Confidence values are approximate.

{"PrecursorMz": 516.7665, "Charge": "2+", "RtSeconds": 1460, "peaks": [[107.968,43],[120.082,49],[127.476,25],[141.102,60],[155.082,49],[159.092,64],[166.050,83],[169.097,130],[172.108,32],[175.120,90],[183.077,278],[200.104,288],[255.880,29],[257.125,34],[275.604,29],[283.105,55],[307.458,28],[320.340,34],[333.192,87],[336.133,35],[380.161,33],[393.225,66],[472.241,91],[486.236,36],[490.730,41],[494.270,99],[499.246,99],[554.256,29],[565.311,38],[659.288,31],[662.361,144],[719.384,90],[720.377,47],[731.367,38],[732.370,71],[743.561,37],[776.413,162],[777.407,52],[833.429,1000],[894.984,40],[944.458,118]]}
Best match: AQGGGPATAFR - confident, 99%
Formula: C44H69N15O14
Theoretical neutral mass: 1031.5148 Da
Share of listed intensity explained: 73%
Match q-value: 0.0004
Neutral mass: 1031.518 Da
Order not fixed by the main ion series: A1-Q2, A9-F10
Ions assigned: 833.43: y9, 200.10: b2, 183.08: b2-NH3, 776.41: y8, 662.36: y6, 169.10: int PA, 944.46: y10-NH3, 494.27: y4, 472.24: y10-H2O++, 719.38: y7, 175.12: y1, 393.23: y3, 141.10: int PA-CO, 155.08: int GP, 120.08: imm. F, 565.31: y5, 257.13: b3, 172.11: a2

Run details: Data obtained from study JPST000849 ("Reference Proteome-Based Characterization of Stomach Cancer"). Material from Homo sapiens was analysed. The sample: strain: MKN-74; material: cells; health: stomach cancer; fraction: fraction 7. Proteolysis was carried out with trypsin. Spectra were acquired by HCD fragmentation; the instrument was Q Exactive.